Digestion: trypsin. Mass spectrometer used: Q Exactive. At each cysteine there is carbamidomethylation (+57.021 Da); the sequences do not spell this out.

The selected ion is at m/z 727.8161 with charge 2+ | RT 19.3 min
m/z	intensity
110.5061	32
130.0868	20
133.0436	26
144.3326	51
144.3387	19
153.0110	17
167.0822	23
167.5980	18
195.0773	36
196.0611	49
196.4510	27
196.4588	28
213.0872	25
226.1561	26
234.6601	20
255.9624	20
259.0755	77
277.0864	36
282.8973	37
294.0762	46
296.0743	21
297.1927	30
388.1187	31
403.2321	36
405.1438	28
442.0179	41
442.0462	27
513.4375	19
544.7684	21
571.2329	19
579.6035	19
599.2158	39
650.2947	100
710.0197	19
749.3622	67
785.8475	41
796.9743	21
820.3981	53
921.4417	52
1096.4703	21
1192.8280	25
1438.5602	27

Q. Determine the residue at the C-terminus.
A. Lysine (K)

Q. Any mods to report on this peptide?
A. Yes, oxidation on M2.

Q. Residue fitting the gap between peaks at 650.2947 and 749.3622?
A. The interval measures 99.0675 and matches valine (V), residue mass 99.0684.

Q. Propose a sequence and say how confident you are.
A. EM(ox)EQTAVSCGQAK
Certainty: 99%
Alternative assignments: none

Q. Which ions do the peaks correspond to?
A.
130.0868  y1-NH3
133.0436  Imm-C(cam)
213.0872  b2-CH4SO
259.0755  b2-H2O
277.0864  b2
388.1187  b3-H2O
403.2321  y4
405.1438  int M(ox)EQ
571.2329  b5-CH4SO
650.2947  y6
749.3622  y7
820.3981  y8
921.4417  y9